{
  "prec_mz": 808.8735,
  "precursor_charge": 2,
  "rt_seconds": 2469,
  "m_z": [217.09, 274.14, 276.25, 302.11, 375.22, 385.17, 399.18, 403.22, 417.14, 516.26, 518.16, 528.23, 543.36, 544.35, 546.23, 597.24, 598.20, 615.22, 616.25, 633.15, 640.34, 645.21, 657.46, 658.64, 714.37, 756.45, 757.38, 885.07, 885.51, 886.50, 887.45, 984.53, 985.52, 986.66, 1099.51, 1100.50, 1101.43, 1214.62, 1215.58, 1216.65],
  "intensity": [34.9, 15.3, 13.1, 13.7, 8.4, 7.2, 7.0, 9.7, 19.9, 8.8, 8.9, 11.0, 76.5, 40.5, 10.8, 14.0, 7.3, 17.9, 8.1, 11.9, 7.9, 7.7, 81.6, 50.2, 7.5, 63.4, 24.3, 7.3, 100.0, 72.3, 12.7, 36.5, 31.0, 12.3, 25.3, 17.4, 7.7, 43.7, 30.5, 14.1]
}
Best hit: SEGEDDVEVNPGLTR (0.99)
Mods: none
Chemical formula: C65H105N19O29
Calculated mass: 1615.7326 Da
Explained intensity: 72%
Bonds covered: 10 of 14
Specificity: one end was not made by the enzyme
Identified fragments: 276.25 y2, 543.36 y5, 657.46 y6, 756.45 y7, 885.51 y8, 984.53 y9, 1099.51 y10, 1214.62 y11, 217.09 b2, 274.14 b3, 403.22 b4, 518.16 b5, 633.15 b6, 640.34 y6-17, 385.17 b4-18, 615.22 b6-18, 714.37 b7-18, 375.22 a4, 616.25 b6-18 M+1, 757.38 y7 M+1, 886.50 y8 M+1, 1100.50 y10 M+1, 1215.58 y11 M+1

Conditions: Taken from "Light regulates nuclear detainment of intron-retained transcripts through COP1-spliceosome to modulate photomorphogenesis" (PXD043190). The biological source of the sample is Arabidopsis thaliana. Experimental condition: genotype: DCS6 overexpression (YFP tag); treatment: immunoprecipitation bait DCS6 (YFP tag). Proteins were digested with trypsin. Data were collected with HCD fragmentation on Orbitrap Fusion. Fragment masses are of low resolution, good to about 0.5 m/z.